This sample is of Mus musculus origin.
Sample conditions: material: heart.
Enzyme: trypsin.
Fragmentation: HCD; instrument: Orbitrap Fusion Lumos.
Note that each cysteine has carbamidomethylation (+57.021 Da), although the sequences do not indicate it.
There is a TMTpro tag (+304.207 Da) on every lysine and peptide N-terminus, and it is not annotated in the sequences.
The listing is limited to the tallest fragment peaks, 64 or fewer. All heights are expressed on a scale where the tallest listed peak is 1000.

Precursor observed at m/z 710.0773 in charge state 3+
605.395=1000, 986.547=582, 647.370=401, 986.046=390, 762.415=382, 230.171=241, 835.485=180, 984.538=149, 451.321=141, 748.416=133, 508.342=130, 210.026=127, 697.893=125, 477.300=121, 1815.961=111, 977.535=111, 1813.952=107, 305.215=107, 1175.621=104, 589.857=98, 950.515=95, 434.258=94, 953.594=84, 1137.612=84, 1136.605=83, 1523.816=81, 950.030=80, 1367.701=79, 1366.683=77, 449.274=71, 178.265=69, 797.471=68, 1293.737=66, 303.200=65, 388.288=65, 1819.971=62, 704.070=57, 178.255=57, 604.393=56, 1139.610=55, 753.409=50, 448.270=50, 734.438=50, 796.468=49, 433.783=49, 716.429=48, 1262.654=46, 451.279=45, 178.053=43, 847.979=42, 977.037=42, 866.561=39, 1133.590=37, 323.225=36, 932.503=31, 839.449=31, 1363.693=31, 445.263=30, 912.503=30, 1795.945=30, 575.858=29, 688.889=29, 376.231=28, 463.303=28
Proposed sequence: EKSPQDTEPGK
Estimated confidence: very strong
Close rivals: -
Molecular formula: C74[13C]21H157N17[15N]6O30
Share of listed intensity explained: 53%
Cleavages seen: 9 of 10
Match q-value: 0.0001
Organism: Mus musculus
Neutral mass: 2127.210 Da
Residues whose order the peaks leave open: P4-Q5
Peak annotations: y(3)^2+ at 303.200 | whole tag at 305.215 | b(2)^2+ at 433.783 | b(1) at 434.258 | y(1) at 451.321 | b(3)^2+ at 477.300 | y(2) at 508.342 | b(5)^2+ at 589.857 | y(3) at 605.395 | b(6)^2+ at 647.370 | b(7)-H2O^2+ at 688.889 | b(7)^2+ at 697.893 | prec-H2O^3+ at 704.070 | y(4)-H2O at 716.429 | y(4) at 734.438 | b(8)-H2O^2+ at 753.409 | b(8)^2+ at 762.415 | y(5) at 835.485 | b(10)^2+ at 839.449 | y(10)^2+ at 847.979 | b(2) at 866.561 | y(6)-H2O at 932.503 | y(6) at 950.515 | b(3) at 953.594 | y(8) at 1175.621 | y(9) at 1262.654 | b(6) at 1293.737 | b(8) at 1523.816